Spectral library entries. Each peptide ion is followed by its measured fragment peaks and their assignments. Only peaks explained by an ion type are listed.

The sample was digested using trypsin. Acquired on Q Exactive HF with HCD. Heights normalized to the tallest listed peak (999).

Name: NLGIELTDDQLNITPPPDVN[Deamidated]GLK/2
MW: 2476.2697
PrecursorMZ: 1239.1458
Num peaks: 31
147.113 40 y1
171.113 36 LG internal
200.139 65 a2
228.134 206 b2
285.155 194 b3
300.154 34 GIE internal
317.218 77 y3
370.244 29 a4
398.239 56 b4
407.191 80 PPPD internal
409.209 26 PPDV internal
413.239 33 LGIE internal
432.245 200 y4
506.261 85 PPPDV internal
510.255 48 b5-NH3
527.281 71 b5
531.313 170 y5
621.287 239 PPPDVN[Deamidated] internal
623.344 42 b6-NH3
640.367 35 b6
724.393 31 b7-NH3
725.386 33 y7-H2O
743.393 145 y7
822.437 67 y8-H2O
840.446 275 y8
919.488 197 y9-H2O
937.498 999 y9
1038.547 171 y10
1099.527 31 b10
1212.608 26 b11
1265.666 43 y12
Reliability: 99%

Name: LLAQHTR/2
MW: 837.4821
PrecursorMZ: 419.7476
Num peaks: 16
110.072 854 immonium H
157.133 120 LA-CO internal
158.092 89 y1-NH3
175.119 416 y1
185.128 70 LA internal
199.180 573 a2
227.175 201 b2
276.166 113 y2
306.664 115 y5++
363.206 110 y6++
396.198 68 y3-NH3
413.224 267 y3
541.284 227 y4
595.295 108 y5-NH3
612.321 999 y5
725.406 219 y6
Reliability: 99%